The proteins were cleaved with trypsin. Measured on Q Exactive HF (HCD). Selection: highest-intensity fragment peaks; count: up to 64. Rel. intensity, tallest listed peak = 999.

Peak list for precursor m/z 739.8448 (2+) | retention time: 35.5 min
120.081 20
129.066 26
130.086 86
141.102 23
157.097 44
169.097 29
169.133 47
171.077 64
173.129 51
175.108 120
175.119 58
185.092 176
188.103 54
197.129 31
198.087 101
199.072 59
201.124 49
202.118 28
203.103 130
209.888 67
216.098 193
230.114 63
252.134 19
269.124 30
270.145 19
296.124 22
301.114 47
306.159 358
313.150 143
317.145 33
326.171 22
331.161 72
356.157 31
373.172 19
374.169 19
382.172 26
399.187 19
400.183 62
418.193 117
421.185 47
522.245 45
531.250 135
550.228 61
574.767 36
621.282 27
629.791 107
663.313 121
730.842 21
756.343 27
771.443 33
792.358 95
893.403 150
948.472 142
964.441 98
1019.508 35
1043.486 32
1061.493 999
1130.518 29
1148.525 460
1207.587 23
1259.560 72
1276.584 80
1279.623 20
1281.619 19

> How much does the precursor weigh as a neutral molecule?
That works out to 1477.675 Da: (m/z − 1.00728) × 2.

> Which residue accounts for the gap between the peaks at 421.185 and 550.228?
Observed difference: 129.043. Matching residue: glutamate (E). Residue mass: 129.043.

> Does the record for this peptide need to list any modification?
No, none.

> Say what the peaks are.
- internal PA-CO, 141.102
- internal PA, 169.097
- a2, 175.108
- y1, 175.119
- b2-H2O, 185.092
- internal QS-CO, 188.103
- internal QS-H2O, 198.087
- internal TQ-CO, 202.118
- b2, 203.103
- internal QS, 216.098
- internal TQ, 230.114
- internal PAT-H2O, 252.134
- internal PAT, 270.145
- y2, 306.159
- b3-H2O, 313.150
- internal TQS, 317.145
- b3, 331.161
- internal PATE, 399.187
- b4-H2O, 400.183
- b4, 418.193
- y3, 421.185
- y9-H2O²⁺, 522.245
- y9²⁺, 531.250
- y4, 550.228
- y10²⁺, 574.767
- y11-H2O²⁺, 629.791
- y5, 663.313
- prec-H2O²⁺, 730.842
- y6, 792.358
- y7, 893.403
- y8, 964.441
- y9-H2O, 1043.486
- y9, 1061.493
- y10-H2O, 1130.518
- y10, 1148.525
- y11-NH3, 1259.560
- y11, 1276.584

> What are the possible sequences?
  TTQSPATEIEDMR, 0.99